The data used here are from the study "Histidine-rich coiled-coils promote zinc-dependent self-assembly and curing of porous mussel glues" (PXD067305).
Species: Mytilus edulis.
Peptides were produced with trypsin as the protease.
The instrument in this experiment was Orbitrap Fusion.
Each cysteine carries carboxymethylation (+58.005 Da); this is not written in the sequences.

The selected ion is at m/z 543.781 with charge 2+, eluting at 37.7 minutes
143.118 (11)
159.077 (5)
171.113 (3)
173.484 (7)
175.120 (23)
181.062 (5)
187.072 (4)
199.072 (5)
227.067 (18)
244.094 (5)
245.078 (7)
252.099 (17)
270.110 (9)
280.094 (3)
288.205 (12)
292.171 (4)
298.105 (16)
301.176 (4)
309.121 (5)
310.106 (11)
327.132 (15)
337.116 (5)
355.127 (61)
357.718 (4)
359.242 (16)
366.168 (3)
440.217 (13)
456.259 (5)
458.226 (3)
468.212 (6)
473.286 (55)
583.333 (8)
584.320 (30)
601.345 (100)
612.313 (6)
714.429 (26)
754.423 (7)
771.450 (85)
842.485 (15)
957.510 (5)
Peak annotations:
y1 +R: 175.120
y2 +L: 288.205
y3 +A: 359.242
y4 +N: 473.286
y5 +Q: 601.345
y5++: 301.176
y6 +L: 714.429
y6++: 357.718
y7 +G: 771.450
y8 +A: 842.485
y9 +N[Deamidated]: 957.510
b2 +EN[Deamidated]: 245.078
y4-NH3: 456.259
y5-NH3: 584.320
y7-NH3: 754.423
b2-H2O: 227.067
b3-H2O: 298.105
b4-H2O: 355.127
b5-H2O: 468.212
internal GL-CO: 143.118
internal N[Deamidated]A-CO: 159.077
internal GL: 171.113
internal N[Deamidated]A: 187.072
internal N[Deamidated]AG: 244.094
Putative IDs: {"EN[Deamidated]AGLQNALR": "firm"}
PTMs: deamidation on N2
Molecular formula: C44H75N15O17
Intensity explained: 81%
Backbone bonds with an ion: 9 of 9
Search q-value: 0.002
Protein's organism: Mytilus edulis
Neutral mass: 1085.547 Da
Order taken from the database: none